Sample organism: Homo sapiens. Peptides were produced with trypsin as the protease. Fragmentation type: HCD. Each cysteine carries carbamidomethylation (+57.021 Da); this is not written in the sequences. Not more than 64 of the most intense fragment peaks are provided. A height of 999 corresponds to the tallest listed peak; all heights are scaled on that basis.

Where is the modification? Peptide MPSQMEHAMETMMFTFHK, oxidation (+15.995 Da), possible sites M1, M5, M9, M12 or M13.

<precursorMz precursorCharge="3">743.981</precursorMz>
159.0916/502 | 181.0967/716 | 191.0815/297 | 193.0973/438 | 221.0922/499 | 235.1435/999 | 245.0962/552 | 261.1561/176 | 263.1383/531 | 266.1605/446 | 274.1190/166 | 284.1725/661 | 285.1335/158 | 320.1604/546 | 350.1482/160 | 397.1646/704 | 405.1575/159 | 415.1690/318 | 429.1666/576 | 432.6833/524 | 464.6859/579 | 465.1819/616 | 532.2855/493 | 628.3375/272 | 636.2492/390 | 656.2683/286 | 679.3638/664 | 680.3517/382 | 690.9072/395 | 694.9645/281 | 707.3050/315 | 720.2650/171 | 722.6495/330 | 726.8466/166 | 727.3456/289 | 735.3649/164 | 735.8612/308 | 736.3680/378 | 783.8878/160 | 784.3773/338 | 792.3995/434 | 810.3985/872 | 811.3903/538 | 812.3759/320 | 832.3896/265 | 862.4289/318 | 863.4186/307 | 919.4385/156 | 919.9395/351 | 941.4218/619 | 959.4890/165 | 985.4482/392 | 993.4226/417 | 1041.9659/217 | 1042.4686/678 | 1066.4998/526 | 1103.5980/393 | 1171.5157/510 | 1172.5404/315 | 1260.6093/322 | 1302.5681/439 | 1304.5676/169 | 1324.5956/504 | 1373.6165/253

The signal assigned to b2 at 245.0962, y16^2+ at 993.4226 and y17^2+ at 1041.9659 is compatible with M1 and not with M5. Putting the modification on M1 matches b2 at 245.0962, b7^2+ at 429.1666 and b8^2+ at 464.6859; putting it on M9 does not. For b8^2+ at 464.6859, y7 at 941.4218 and y8 at 1042.4686, M1 gives a match and placement on M12 gives none. The modification sits at M1, so the peptide is M[Oxidation]PSQMEHAMETMMFTFHK.

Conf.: confident
Peak assignments: 284.17 (y2) | 532.29 (y4) | 679.36 (y5) | 810.40 (y6) | 941.42 (y7) | 1042.47 (y8) | 1171.52 (y9) | 1302.57 (y10) | 1373.62 (y11) | 993.42 (y16^2+) | 1041.97 (y17^2+) | 694.96 (y17^3+) | 245.10 (b2) | 720.27 (b6) | 429.17 (b7^2+) | 464.69 (b8^2+) | 266.16 (y2-H2O) | 792.40 (y6-H2O) | 181.10 (b2-CH4SO) | 656.27 (b6-CH4SO) | 636.25 (b11-H2O^2+) | 722.65 (precursor-CH4SO^3+)